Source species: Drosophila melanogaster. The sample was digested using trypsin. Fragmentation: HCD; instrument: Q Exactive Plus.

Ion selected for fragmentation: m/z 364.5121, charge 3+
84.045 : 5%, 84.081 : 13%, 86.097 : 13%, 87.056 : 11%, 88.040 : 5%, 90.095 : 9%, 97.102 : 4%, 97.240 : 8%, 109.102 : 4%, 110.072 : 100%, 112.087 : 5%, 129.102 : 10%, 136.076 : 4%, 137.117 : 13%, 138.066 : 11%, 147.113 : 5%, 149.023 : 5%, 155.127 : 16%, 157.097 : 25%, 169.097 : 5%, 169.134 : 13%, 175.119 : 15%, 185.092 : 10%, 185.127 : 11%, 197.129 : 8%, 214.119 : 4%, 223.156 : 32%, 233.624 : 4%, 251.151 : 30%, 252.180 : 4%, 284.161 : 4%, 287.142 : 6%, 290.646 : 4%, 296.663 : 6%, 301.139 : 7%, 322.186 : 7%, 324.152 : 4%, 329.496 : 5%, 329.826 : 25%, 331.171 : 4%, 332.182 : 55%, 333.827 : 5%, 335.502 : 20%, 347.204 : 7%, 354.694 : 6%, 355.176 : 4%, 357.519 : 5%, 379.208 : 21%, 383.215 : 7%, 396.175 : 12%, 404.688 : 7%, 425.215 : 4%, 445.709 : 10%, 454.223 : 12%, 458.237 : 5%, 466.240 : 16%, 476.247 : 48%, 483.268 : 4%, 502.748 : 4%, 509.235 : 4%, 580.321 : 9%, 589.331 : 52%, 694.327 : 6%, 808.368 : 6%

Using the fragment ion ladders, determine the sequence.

From precursor m/z 364.5121 and charge 3+, the neutral mass comes to 1090.514 Da.

y-ion series, C-terminus onward, starting at 19.018 (water plus a proton):
y1 185.127: +166.109 = R(+10.01)
y2 322.186: +137.059 = H
y3 379.208: +57.022 = G
y4 466.240: +87.032 = S
y6 694.327: +228.087 = a gap (could be M + P, or N + N, in either order)
y7 808.368: +114.041 = N
Step from the final y ion to the whole peptide (MH+): 283.15 = an open gap

b ladder, starting at 1.007 for a proton, read from the N-terminus:
b2 185.092: +184.085 = a gap (could be P + S, in either order)
b3 284.161: +99.069 = V

Combined: [184.085]VN[228.087]SGHR(+10.01). These steps give only the mass of each gap.

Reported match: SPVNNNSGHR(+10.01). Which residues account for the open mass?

SP weighs 184.085, for the gap of 184.085.
NN weighs 228.086, for the gap of 228.087.
Its calculated mass is 1090.514 Da, and the precursor gives 1090.514.

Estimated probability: 99%
Peaks accounted for: 87.056: imm. N, 110.072: imm. H, 157.097: a2, 185.092: b2, 185.127: y1, 233.624: y4^2, 284.161: b3, 290.646: y5^2, 322.186: y2, 335.502: y9^3, 379.208: y3, 396.175: y7-17^2, 404.688: y7^2, 425.215: int(PVNN), 445.709: y8-17^2, 454.223: y8^2, 466.240: y4, 502.748: y9^2, 694.327: y6, 808.368: y7